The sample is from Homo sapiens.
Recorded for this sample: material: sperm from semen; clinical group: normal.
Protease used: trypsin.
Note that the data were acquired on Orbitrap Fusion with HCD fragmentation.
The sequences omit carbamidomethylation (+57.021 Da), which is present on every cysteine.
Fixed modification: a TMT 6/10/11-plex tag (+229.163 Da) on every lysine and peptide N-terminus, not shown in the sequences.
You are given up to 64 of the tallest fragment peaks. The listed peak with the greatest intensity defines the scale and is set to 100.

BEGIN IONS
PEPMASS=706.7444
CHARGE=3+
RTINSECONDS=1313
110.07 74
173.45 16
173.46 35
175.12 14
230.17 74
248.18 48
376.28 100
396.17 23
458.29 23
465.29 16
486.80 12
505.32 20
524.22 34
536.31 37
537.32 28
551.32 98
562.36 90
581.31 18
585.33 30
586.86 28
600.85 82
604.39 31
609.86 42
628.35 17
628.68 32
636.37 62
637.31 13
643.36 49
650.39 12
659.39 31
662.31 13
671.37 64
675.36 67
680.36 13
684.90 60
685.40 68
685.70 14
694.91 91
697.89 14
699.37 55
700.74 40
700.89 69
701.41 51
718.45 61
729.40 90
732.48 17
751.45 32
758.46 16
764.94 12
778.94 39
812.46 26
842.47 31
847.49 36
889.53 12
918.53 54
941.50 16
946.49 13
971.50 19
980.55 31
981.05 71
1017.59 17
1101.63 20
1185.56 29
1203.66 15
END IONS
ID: EKQAGEVAEGVWK, firm, 99%
Mods: only the fixed ones | Chemical formula: C87[13C]12H159N20[15N]3O27 | Share of listed intensity explained: 40% | Bonds covered: 9 of 12 | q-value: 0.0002 | Protein: Outer dynein arm-docking complex subunit 1 (ODAD1, Q96M63) | Precursor neutral mass: 2117.211 Da
What each peak is:
376.28  y(1)
551.32  b(6) 2+
729.40  b(10) 2+
562.36  y(2)
600.85  b(7) 2+
230.17  whole tag
700.89  b(9) 2+
636.37  b(8) 2+
718.45  y(4)
918.53  y(6)
700.74  p-H2O 3+
778.94  b(11) 2+
847.49  y(5)
458.29  b(4) 2+
1101.63  b(6)
1017.59  y(7)
1203.66  y(9)
486.80  b(5) 2+